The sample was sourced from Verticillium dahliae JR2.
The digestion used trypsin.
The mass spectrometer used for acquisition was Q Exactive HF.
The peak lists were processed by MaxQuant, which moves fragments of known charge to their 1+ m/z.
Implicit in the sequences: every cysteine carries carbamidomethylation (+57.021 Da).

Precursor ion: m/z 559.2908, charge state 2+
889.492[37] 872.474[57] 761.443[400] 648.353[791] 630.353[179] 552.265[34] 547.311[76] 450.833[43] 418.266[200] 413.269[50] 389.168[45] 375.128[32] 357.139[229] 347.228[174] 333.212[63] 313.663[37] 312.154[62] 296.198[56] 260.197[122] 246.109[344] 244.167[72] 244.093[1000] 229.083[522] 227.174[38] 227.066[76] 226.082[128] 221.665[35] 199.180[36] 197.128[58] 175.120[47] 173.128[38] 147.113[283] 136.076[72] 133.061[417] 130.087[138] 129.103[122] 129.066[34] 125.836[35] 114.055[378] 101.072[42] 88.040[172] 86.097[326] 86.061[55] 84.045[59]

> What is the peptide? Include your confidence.
(ac)-ADQITEASLK
Reliability: 0.99
Runners-up: nothing close

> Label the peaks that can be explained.
84.045 imm E-H2O, 86.061 a_1+, 86.097 imm L/I, 88.040 imm D, 101.072 imm Q, 114.055 b_1+, 129.103 y_1-H2O+, 130.087 y_1-NH3+, 147.113 y_1+, 229.083 b_2+, 244.093 int. DQ, 260.197 y_2+, 347.228 y_3+, 357.139 b_3+, 389.168 int. TEAS, 418.266 y_4+, 547.311 y_5+, 630.353 y_6-H2O+, 648.353 y_6+, 761.443 y_7+, 872.474 y_8-NH3+, 889.492 y_8+